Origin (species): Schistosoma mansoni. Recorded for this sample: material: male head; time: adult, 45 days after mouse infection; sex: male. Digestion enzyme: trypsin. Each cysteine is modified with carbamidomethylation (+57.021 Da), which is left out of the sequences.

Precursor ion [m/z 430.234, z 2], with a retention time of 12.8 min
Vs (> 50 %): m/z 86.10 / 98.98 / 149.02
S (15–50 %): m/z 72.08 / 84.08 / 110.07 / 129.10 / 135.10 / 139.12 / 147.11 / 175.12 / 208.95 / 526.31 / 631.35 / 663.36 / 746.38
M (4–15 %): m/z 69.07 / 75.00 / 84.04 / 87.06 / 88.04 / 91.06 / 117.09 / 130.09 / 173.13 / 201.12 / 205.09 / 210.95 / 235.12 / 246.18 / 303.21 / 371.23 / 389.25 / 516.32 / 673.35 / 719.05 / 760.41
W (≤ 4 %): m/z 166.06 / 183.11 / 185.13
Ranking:
* IDDNVKR (prob. 99%)
PTMs: none; Theoretical neutral mass: 858.4559 Da; Share of listed intensity explained: 36%; Bonds covered: 5 of 6; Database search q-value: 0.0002; Stretches of unproven order: N4-V5
Assignments:
y1+ 175.12
y2+ 303.21
y4+ 516.32
y5+ 631.35
y6+ 746.38
a2+ 201.12
V immonium 72.08
K-NH3 immonium 84.08
L/I immonium 86.10
N immonium 87.06
D immonium 88.04